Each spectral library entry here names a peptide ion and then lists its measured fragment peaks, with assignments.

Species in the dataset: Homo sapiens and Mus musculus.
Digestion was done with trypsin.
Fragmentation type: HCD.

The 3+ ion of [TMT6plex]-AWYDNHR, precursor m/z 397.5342
110.071 42 imm H
112.087 5 imm R-NH3
116.070 4
119.049 5
120.081 6
136.075 79 imm Y
156.077 21
156.592 5 y2++
158.092 12 y1-NH3
159.091 30 imm W
170.060 4
175.119 55 y1
176.159 3
184.095 4
187.086 3
188.159 4
190.061 4
196.587 27
205.100 5 y3-NH3++
207.087 4
230.148 38
230.170 66 tag ion
235.082 9
236.066 5
245.095 4
248.107 19
248.180 4
252.109 8 internal NH
252.145 4
253.093 5
260.107 9
273.212 39 a1
277.139 4
295.151 7 y2-NH3
301.207 100 b1
312.177 19 y2
318.234 7
329.239 3
343.254 4
350.108 4
358.228 7
367.135 4 internal DNH
367.229 3
375.255 9
376.273 5
392.168 5
409.193 11 y3-NH3
416.233 15
426.220 29 y3
447.308 5
459.290 23 a2
487.285 37 b2
493.294 5
518.294 4
524.220 10 y4-NH3
541.246 22 y4
607.290 5
620.355 5
622.347 4
636.340 4
637.345 7
650.347 4 b3
704.306 5 y5
765.373 5 b4
How sure: 99%